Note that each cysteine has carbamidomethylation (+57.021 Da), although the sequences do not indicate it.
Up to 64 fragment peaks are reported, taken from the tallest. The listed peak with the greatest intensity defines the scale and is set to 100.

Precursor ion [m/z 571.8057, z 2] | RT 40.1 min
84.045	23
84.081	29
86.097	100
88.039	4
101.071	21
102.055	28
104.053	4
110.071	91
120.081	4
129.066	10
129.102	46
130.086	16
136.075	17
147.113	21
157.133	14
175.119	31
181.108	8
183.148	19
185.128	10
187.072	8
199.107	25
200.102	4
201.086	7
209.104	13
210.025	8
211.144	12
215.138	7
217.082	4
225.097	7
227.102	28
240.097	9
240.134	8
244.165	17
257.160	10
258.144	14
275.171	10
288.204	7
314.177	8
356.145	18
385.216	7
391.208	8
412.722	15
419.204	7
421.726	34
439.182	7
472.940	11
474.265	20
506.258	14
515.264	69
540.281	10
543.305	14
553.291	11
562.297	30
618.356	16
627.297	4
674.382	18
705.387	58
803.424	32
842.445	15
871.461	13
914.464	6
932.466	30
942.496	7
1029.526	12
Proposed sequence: LPEETVAQQK
Estimated probability: 99%
Error: -0.9 ppm; Backbone bonds with an ion: 7 of 9; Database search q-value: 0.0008; Precursor neutral mass: 1141.597 Da; Order taken from the database: T5-V6, A7-Q8
Fragment matches:
* 84.045 = imm. E-H2O
* 84.081 = imm. K-NH3
* 86.097 = imm. L/I
* 101.071 = imm. Q
* 102.055 = imm. E
* 129.102 = y(1)-H2O
* 130.086 = y(1)-NH3
* 147.113 = y(1)
* 183.148 = a(2)
* 211.144 = b(2)
* 257.160 = y(2)-H2O
* 258.144 = y(2)-NH3
* 275.171 = y(2)
* 356.145 = int. PEE
* 385.216 = y(3)-H2O
* 474.265 = y(4)
* 506.258 = y(9)-H2O^2
* 515.264 = y(9)^2
* 627.297 = int. PEETVA
* 674.382 = y(6)
* 803.424 = y(7)
* 914.464 = y(8)-H2O
* 932.466 = y(8)
* 1029.526 = y(9)

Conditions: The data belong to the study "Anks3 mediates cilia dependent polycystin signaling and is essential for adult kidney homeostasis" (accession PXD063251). The biological source of the sample is Mus musculus. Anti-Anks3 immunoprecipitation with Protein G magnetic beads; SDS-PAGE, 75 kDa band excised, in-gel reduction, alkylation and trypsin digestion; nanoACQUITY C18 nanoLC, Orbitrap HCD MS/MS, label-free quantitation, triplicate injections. Recorded for this sample: strain: Pkd1 flox/flox; Pax8rtTA; TetOCre; material: primary kidney cell culture; extract: anti-Anks3 immunoprecipitate, 75 kDa gel band. The peptides result from digestion with trypsin. Instrument used: Q Exactive Plus.